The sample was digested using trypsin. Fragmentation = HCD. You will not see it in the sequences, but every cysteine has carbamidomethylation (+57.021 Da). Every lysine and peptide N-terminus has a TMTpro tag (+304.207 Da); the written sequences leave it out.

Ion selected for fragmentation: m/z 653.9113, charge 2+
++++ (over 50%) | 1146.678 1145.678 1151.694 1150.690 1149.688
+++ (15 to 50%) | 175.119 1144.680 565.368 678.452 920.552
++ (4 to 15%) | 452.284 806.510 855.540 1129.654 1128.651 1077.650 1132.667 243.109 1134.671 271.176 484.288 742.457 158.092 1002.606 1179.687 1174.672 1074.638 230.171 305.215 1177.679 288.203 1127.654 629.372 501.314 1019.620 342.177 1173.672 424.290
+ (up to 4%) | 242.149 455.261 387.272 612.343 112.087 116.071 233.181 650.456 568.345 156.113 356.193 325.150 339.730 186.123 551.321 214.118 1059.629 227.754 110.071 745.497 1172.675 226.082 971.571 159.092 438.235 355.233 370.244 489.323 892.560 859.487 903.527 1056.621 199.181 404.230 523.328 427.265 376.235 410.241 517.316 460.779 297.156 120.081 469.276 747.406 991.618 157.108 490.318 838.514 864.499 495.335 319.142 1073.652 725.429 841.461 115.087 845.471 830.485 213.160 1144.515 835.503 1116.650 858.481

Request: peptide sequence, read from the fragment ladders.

Precursor neutral mass is 1305.808 Da (m/z 653.9113, charge state 2+).

Starting from water plus a proton (19.018), the y series reads from the C-terminus:
y1 175.119: +156.101 = R
y2 288.203: +113.084 = L/I
y3 387.272: +99.069 = V
y4 501.314: +114.042 = N
y5 629.372: +128.058 = Q
y6 742.457: +113.085 = L/I
y7 855.540: +113.083 = L/I
Mass difference, last y ion to MH+: 451.28 = F with the terminal +304.21

The b-ion series, read from the N-terminus, with a start of 1.007 (one proton):
b1 452.284: +451.277 = F with the terminal +304.21
b2 565.368: +113.084 = L/I
b3 678.452: +113.084 = L/I
b4 806.510: +128.058 = Q
b5 920.552: +114.042 = N
b6 1019.620: +99.068 = V
From the last b ion up to MH+ less water: 269.18 = a gap consistent with L/I + R

For the matched peptide, FLIQNVLR, the calculated mass is 1305.809 Da. Caveat: nothing in these steps tells L from I.

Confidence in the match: 0.99
Assigned peaks:
175.119,y1
288.203,y2
387.272,y3
501.314,y4
629.372,y5
742.457,y6
855.540,y7
452.284,b1
565.368,b2
678.452,b3
806.510,b4
920.552,b5
1019.620,b6
157.108,y1-H2O
158.092,y1-NH3
271.176,y2-NH3
370.244,y3-NH3
484.288,y4-NH3
612.343,y5-NH3
725.429,y6-NH3
838.514,y7-NH3
903.527,b5-NH3
424.290,a1
650.456,a3
892.560,a5
342.177,int(QNV)
355.233,int(LIQ)
356.193,int(IQN)
455.261,int(IQNV)
469.276,int(LIQN)
112.087,imm. R-NH3
120.081,imm. F
305.215,cleaved tag